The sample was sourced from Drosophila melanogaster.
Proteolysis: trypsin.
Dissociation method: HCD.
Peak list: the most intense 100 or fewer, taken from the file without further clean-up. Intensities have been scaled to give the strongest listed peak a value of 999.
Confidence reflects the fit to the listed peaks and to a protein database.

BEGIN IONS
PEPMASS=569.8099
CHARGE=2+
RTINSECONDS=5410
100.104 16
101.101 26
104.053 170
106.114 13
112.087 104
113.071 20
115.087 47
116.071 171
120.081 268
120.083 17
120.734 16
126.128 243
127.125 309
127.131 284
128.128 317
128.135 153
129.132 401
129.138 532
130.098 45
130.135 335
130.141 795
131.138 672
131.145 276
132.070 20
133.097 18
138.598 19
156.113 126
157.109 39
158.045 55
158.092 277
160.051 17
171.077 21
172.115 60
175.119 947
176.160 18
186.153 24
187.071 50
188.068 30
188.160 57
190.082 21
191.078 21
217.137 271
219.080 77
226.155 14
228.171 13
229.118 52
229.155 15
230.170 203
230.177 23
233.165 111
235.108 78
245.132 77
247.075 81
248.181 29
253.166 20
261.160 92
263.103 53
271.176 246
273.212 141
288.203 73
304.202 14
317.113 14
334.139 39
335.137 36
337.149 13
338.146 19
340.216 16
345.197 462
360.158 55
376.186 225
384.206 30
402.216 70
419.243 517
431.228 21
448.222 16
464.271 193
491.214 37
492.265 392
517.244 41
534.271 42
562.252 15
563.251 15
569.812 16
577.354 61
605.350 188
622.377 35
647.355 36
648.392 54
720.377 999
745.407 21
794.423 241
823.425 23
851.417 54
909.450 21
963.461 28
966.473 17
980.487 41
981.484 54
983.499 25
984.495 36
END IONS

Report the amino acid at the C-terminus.
It is arginine (R).

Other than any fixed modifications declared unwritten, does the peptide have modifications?
Yes, the peptide bears a TMT 6/10/11-plex tag on the N-terminus.

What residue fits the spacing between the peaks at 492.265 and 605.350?
Measured gap 113.085 versus residue mass 113.084: a match to leucine or isoleucine (L/I).

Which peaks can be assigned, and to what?
720.377  b_4+
175.119  y_1+
130.141  reporter
131.138  reporter
129.138  reporter
419.243  y_3+
345.197  b_1+
129.132  reporter
492.265  b_2+
130.135  reporter
128.128  reporter
127.125  reporter
127.131  reporter
158.092  y_1-NH3+
131.145  reporter
217.137  int ML-CO
120.081  imm(F)
271.176  y_2-NH3+
126.128  reporter
794.423  y_6+
376.186  int FLD
230.170  intact tag
464.271  a_2+
605.350  b_3+
104.053  imm(M)
128.135  reporter
233.165  int FL-CO
112.087  imm(R-NH3)
261.160  int FL
247.075  int DM
219.080  int DM-CO
245.132  int ML
288.203  y_2+
402.216  y_3-NH3+
577.354  a_3+
360.158  int LDM
851.417  b_5+
229.118  int LD
534.271  y_4+
517.244  y_4-NH3+
157.109  y_1-H2O+
647.355  y_5+
823.425  a_5+
569.812  precursor++

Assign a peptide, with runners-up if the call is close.
- [+229.1629]-DFLDMLR: 0.99

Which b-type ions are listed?
b1, b2, b3, b4 and b5.

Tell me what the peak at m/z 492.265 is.
m/z 492.265 is b_2+: the first 2 residues (DF), charge 1+.

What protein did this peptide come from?
Uncharacterized protein, isoform C (CG31367, A0A0B4KFB8), residues 723 to 729 (shared; other genes: 2).